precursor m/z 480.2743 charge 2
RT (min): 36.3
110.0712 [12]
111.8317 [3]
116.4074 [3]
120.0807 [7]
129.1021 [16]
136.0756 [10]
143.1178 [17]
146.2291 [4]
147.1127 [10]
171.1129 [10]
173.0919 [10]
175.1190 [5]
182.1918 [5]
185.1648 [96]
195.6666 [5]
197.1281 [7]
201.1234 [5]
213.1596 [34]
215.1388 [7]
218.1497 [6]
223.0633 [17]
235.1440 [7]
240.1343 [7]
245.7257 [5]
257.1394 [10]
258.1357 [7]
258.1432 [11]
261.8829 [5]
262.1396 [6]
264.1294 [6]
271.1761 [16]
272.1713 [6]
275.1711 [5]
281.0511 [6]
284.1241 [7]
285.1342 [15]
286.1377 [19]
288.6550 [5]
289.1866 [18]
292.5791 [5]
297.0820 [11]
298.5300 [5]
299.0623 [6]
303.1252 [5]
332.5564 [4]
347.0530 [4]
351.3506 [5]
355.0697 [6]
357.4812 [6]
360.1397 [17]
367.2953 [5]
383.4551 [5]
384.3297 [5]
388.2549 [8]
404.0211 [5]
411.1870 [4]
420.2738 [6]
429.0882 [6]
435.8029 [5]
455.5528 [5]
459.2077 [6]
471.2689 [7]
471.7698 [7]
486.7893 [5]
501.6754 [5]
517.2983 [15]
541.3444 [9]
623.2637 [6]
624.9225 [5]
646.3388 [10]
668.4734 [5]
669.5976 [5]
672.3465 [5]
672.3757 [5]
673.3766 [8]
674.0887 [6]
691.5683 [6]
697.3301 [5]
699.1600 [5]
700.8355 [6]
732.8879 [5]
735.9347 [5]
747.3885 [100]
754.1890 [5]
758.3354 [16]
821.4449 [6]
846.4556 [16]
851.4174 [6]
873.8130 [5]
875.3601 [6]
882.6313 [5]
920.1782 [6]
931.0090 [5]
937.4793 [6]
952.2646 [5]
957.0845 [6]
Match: LVTEEVAAK [0.99]
Mods: none | Elemental formula: C42H74N10O15 | Calculated monoisotopic mass: 958.5335 Da | Backbone bonds with an ion: 8 of 8 | Taxon: Chlamydomonas reinhardtii | Precursor neutral mass: 958.534 Da
Fragment assignments: 129.1021 [y1-H2O], 147.1127 [y1], 185.1648 [a2], 201.1234 [y2-NH3], 213.1596 [b2], 218.1497 [y2], 271.1761 [y3-H2O], 289.1866 [y3], 360.1397 [int. TEE], 388.2549 [y4], 459.2077 [int. VTEE], 471.2689 [precursor-H2O++], 471.7698 [precursor-H2O++ isotope], 517.2983 [y5], 646.3388 [y6], 747.3885 [y7], 846.4556 [y8]

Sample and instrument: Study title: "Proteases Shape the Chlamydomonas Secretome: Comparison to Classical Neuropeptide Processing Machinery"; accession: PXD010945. Sample source (organism): Chlamydomonas reinhardtii. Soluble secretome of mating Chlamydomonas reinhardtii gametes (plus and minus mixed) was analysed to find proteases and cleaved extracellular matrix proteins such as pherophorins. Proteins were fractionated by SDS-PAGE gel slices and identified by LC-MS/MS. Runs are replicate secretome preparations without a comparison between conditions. Peptides were produced with trypsin as the protease. Which instrument? Orbitrap Fusion.